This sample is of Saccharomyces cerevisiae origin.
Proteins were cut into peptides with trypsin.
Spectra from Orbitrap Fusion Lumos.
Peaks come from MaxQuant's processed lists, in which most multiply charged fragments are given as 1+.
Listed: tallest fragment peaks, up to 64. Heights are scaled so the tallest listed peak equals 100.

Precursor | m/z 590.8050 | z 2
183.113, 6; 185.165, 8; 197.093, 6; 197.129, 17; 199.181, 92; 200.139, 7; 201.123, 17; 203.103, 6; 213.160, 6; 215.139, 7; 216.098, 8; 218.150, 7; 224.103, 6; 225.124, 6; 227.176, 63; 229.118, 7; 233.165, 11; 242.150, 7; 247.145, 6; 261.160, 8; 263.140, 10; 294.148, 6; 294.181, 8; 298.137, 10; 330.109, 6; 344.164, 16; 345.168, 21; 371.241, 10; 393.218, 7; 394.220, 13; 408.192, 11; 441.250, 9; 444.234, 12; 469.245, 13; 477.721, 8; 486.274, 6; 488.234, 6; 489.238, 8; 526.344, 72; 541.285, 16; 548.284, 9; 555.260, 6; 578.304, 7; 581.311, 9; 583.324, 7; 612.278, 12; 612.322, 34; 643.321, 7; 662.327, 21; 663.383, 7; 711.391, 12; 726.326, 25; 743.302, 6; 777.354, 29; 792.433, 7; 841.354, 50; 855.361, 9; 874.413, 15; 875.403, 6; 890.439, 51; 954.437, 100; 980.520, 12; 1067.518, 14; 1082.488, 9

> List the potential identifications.
LLLDNGFNM(ox)K
Conf.: 99%
Also possible: none

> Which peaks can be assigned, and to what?
a2 at 199.181, b2 at 227.176, y2 at 294.148, y3 at 408.192, y8 2+ at 477.721, y5-CH4SO at 548.284, y4 at 555.260, y5 at 612.278, y6-CH4SO at 662.327, y6 at 726.326, y7-CH4SO at 777.354, y7 at 841.354, y8-CH4SO at 890.439, y8 at 954.437, y9 at 1067.518